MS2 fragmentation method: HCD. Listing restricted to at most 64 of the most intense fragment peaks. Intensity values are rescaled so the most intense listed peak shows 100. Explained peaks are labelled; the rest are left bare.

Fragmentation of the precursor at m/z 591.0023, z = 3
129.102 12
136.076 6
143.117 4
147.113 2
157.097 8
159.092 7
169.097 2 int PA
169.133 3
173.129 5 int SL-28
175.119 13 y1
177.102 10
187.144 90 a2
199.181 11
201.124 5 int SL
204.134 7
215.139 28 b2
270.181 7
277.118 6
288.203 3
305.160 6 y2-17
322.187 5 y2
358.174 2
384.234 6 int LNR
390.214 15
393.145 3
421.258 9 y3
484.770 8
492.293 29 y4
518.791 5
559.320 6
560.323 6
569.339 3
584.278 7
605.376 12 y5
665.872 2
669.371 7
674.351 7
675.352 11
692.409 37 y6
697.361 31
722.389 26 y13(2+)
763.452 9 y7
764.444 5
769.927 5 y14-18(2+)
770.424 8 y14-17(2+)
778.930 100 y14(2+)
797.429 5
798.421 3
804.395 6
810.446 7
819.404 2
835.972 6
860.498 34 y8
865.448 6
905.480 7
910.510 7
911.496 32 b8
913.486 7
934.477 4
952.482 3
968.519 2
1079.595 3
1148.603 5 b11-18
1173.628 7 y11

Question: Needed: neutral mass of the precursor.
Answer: 1769.985 Da, i.e. (m/z − 1.00728) × 3.

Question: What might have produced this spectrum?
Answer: TLLNRPTDPASLAVFR (confidence 0.99)

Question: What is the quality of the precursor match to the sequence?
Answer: m/z (calc) = 591.0002; error = +3.5 ppm.

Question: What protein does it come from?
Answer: Vitamin K-dependent gamma-carboxylase (GGCX, P38435), residues 53 to 68.